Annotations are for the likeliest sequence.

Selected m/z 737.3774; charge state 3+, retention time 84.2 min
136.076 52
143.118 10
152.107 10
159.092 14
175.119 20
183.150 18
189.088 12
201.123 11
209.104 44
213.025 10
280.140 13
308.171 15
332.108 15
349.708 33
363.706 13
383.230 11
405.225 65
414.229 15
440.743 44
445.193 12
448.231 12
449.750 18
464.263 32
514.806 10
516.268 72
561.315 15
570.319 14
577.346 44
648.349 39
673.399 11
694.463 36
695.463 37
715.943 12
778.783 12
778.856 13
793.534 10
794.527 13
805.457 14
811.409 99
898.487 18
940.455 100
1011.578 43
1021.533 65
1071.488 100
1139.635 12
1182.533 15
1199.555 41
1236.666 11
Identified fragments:
mz,ion
175.12,y(1) +R
448.23,y(3) +WS
561.32,y(4) +L
648.35,y(5) +S
811.41,y(6) +Y
940.46,y(7) +E
1071.49,y(8) +M
1199.56,y(9) +Q
209.10,b(2) +AH
280.14,b(3) +A
516.27,b(5) +VH
363.71,b(7)^2 +PI
414.23,b(8)^2 +T
898.49,b(9) +A
449.75,b(9)^2
1011.58,b(10) +L
1139.64,b(11) +Q
570.32,b(11)^2
1182.53,y(9)-17
405.23,b(8)-18^2
440.74,b(9)-18^2
201.12,internal-SL
308.17,internal-HAV
383.23,internal-PITA
136.08,imm. Y
159.09,imm. W
Likeliest peptide: AHAVHPITALQMEYSLWSR
Match confidence: near certain
Also possible: none
Intensity explained: 68%; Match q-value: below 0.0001

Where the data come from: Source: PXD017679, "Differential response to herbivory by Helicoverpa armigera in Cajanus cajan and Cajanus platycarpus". The sample under study is from Cajanus cajan. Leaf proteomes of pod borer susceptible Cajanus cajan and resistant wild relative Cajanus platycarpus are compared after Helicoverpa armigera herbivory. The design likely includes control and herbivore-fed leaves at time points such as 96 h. Recorded for this sample: material: leaf. The protease used was trypsin. The experiment used Q Exactive HF as its mass spectrometer.